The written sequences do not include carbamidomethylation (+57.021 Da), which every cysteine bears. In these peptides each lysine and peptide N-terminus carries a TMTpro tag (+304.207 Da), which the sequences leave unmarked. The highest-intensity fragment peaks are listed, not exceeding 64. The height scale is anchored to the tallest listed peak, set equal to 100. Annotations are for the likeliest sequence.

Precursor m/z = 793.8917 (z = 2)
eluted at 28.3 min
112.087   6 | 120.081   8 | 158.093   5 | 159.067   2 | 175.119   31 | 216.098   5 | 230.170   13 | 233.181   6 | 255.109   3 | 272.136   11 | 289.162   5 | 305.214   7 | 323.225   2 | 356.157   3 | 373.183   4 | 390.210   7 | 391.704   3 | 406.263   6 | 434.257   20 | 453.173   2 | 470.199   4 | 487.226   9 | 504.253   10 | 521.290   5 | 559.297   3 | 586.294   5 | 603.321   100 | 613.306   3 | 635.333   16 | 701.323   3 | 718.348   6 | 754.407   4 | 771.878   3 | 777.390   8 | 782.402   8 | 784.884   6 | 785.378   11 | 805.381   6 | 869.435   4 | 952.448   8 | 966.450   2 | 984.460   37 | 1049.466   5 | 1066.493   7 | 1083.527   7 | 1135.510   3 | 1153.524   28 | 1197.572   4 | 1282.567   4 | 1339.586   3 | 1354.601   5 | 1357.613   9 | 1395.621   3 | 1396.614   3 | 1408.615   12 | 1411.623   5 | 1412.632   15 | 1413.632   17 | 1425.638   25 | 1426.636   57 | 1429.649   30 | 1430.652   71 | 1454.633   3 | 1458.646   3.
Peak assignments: y1 at 175.119; y2 at 289.162; y3 at 390.210; y4 at 504.253; y5 at 603.321; y6 at 718.348; y7 at 805.381; y8 at 952.448; y9 at 1066.493; y10 at 1153.524; b1 at 434.257; b2 at 521.290; b3 at 635.333; b4 at 782.402; b5 at 869.435; b6 at 984.460; b7 at 1083.527; b8 at 1197.572; y1-NH3 at 158.093; y2-NH3 at 272.136; y3-NH3 at 373.183; y4-NH3 at 487.226; y5-NH3 at 586.294; y6-NH3 at 701.323; y9-NH3 at 1049.466; y10-H2O at 1135.510; b6-H2O at 966.450; a1 at 406.263; a4 at 754.407; precursor-H2O²⁺ at 784.884; precursor-NH3²⁺ at 785.378; int. NT at 216.098; R-NH3 immonium at 112.087; F immonium at 120.081; tag ion at 305.214
Top hit: ESNFSDVNTNR
Match confidence: confident, 99%
PTMs: only the fixed ones
Elemental formula: C59[13C]7H104N18[15N]2O25
Calculated mass: 1585.7657 Da
Mass error: +2.0 ppm
Matched intensity: 56%
Cleavages seen: 10 of 10
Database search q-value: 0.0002
Protein: G-protein coupled receptor-associated protein LMBRD2 (LMBRD2, Q68DH5)
Protein positions: 622-632
Species: Homo sapiens
Observed mass: 1585.769 Da
Order not shown by the fragments: none

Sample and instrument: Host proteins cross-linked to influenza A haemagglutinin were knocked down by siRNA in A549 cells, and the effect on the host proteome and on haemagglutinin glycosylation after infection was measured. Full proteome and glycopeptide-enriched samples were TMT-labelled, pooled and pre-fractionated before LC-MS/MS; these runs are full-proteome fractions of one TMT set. Sample details: organism: Homo sapiens; influenza A virus; strain: A549; material: cells; fraction: F14. The enzyme used for digestion was trypsin. Fragmentation used: HCD.